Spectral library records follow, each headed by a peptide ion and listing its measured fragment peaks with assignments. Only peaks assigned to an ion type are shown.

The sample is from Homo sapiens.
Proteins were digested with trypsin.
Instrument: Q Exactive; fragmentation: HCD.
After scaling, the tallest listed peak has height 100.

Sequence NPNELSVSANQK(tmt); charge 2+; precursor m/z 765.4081
184.11 5.6 [a2]
194.09 6.1 [b2-H2O]
195.08 21.8 [b2-NH3]
212.10 60.4 [b2]
230.17 63.1 [intact tag]
244.09 9.4 [int. NE]
308.14 6.8 [b3-H2O]
309.12 34.9 [b3-NH3]
326.15 5.6 [b3]
339.17 5.0 [int. NEL-H2O]
341.15 50.2 [int. PNE]
357.18 4.4 [int. NEL]
376.28 54.6 [y1]
427.20 4.5 [a4]
437.18 5.5 [b4-H2O]
438.16 29.0 [b4-NH3]
454.23 6.6 [int. PNEL]
455.19 33.8 [b4]
487.31 5.6 [y2-NH3]
504.33 20.5 [y2]
601.35 7.1 [y3-NH3]
618.38 31.5 [y3]
689.41 30.4 [y4]
759.41 6.3 [y5-NH3]
776.45 100.0 [y5]
875.52 40.2 [y6]
945.53 7.8 [y7-NH3]
962.55 77.8 [y7]
1075.63 39.3 [y8]
1204.67 5.5 [y9]
1318.71 5.9 [y10]
Confidence in the match: almost certain